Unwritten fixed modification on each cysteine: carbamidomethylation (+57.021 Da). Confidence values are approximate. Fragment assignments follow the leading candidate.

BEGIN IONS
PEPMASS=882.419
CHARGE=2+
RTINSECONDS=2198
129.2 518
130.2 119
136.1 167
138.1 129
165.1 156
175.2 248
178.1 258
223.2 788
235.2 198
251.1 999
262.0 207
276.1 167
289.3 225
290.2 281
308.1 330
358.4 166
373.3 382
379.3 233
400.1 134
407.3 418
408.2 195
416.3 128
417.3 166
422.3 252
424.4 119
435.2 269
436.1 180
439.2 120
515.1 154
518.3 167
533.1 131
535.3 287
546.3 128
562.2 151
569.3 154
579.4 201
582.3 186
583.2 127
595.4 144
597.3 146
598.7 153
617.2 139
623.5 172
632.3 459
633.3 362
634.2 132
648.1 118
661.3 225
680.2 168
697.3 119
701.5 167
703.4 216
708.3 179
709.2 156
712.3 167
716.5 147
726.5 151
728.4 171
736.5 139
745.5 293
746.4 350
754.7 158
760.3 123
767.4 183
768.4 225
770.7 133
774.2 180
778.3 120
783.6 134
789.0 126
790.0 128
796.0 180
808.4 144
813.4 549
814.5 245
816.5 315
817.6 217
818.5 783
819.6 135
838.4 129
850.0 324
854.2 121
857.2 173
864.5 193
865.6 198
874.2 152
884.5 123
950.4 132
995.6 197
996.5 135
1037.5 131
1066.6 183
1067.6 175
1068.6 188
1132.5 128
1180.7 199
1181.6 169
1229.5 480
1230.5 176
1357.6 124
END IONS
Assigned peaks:
262.0 → y2 +DK
569.3 → y4 +FC
697.3 → y5 +Q
857.2 → y6 +C
1132.5 → y8 +FQ
1229.5 → y9 +P
1357.6 → y10 +K
251.1 → b2 +HL
308.1 → b3 +G
407.3 → b4 +V
535.3 → b5 +K
632.3 → b6 +P
680.2 → y5-17
290.2 → b3-18
518.3 → b5-17
223.2 → a2
379.3 → a4
1230.5 → y9 M+1
Likeliest peptide: HLGVKPFQCQFCDK
Posterior probability: 99%
Mods: only the fixed ones
Chemical formula: C78H118N22O21S2
Calculated mass: 1762.8283 Da
Share of listed intensity explained: 26%
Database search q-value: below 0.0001
From protein: Zinc finger and BTB domain-containing protein 11 (ZBTB11, O95625)
Residues: 788-801
Order taken from the database: H1-L2, F7-Q8, F11-C12, D13-K14

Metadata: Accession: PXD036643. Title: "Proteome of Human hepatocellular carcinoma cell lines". Sample source (organism): Homo sapiens. Conditions of this sample: run type: fraction series; strain: HCCLM3; material: cultured cells; health: hepatocellular carcinoma; medium: DMEM with 10% fetal bovine serum; extract: whole-cell lysate tryptic peptides, high-pH reversed-phase fractionated; fraction: 6. The enzyme used for digestion was trypsin. MS instrument: Q Exactive HF | fragmentation: HCD. Expect fragment mass errors of up to 0.5 m/z.